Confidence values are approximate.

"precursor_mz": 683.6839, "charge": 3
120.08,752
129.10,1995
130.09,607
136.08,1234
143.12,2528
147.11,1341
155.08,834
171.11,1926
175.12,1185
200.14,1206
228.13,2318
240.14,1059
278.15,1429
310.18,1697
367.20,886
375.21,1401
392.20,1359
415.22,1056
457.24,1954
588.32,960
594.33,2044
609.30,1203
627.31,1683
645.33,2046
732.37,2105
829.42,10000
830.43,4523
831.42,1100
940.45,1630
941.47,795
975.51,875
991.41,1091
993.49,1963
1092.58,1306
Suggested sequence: EKGPSQPPTAVQPSGPVNMK (0.99)
PTMs: none
Formula: C88H145N25O29S
Share of listed intensity explained: 72%
Bonds covered: 10 of 19
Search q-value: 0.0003
Neutral mass: 2048.030 Da
Residues the ladder does not order: E1-Q6, P7-A10, P16-V17
Interpreted peaks: y1-H2O (129.10); y1-NH3 (130.09); int(AV-CO) (143.12); y1 (147.11); int(GP) (155.08); int(AV) (171.11); int(VQ-CO) (200.14); int(VQ) (228.13); b2-H2O (240.14); y2 (278.15); int(PPTA) (367.20); y3 (392.20); y8^2 (415.22); y5 (588.32); int(PPTAVQ) (594.33); b6-H2O (609.30); b6 (627.31); y6 (645.33); y7 (732.37); y8 (829.42); y9-NH3 (940.45); b10 (993.49); b11 (1092.58)

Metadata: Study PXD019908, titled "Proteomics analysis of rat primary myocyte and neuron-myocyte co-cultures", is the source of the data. The specimen is from Rattus norvegicus. The sample: material: neonatal cardiomyocyte and sympathetic neuron co-culture cells; treatment: co-culture with sympathetic stellate neurons. Proteins were digested with trypsin. Spectra from Q Exactive.